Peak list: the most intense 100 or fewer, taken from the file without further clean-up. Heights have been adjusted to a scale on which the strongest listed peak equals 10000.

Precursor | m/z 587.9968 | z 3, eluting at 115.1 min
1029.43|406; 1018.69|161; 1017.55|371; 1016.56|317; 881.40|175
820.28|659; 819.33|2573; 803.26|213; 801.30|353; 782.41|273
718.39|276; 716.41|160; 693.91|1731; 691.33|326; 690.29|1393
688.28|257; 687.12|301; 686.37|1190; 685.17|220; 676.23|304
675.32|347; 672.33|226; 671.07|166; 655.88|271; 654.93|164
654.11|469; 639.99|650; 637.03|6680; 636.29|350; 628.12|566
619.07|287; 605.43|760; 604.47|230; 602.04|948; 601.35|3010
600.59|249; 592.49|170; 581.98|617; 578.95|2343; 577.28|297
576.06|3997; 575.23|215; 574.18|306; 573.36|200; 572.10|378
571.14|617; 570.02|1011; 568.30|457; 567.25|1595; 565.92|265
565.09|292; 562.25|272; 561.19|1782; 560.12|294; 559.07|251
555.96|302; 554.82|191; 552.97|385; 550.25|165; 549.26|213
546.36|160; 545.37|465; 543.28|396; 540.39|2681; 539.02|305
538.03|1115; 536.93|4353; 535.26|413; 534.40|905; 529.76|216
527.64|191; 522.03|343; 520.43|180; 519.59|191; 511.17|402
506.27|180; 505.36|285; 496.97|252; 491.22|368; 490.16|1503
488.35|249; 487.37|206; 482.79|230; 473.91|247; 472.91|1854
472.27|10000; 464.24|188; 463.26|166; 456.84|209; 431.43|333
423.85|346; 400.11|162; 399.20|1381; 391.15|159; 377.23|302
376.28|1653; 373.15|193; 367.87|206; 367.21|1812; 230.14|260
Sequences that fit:
1) (ac)-TSC(cam)VAEEPIK(tmt)K(tmt): almost certain, 99%
Monoisotopic mass: 1760.9748 Da
Mass error: -3.5 ppm
Matched intensity: 54%
Bond coverage: 8 of 10
Source protein: Aspartoacylase (Aspa, Q9R1T5)
Location: 2-12
Protein's organism: Rattus norvegicus
Observed mass: 1760.969 Da
Stretches of unproven order: S2-C3, P8-I9
What each peak is: 367.21 y2 2+ | 376.28 y1 | 377.23 y1 13C | 391.15 b3 | 472.27 y4 2+ or b4-H2O | 490.16 b4 | 491.22 b4 13C | 536.93 y5 2+ | 540.39 y10 3+ | 561.19 b5 | 562.25 b5 13C | 601.35 y6 2+ | 637.03 y7 2+ | 686.37 y8 2+ | 690.29 b6 | 691.33 b6 13C | 693.91 b10 2+ | 819.33 b7 | 820.28 b7 13C | 1029.43 b9

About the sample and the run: Source organism: Rattus norvegicus. Sample details: strain: Han Wistar (RjHan:WI); time: 12 weeks on diet; diet: CDAA and CSAA animals mixed in one TMT plex. Digestion was done with trypsin. Peptides were fragmented with CID and the spectra were recorded on Orbitrap Fusion Lumos. Fragment masses are of low resolution, good to about 0.5 m/z.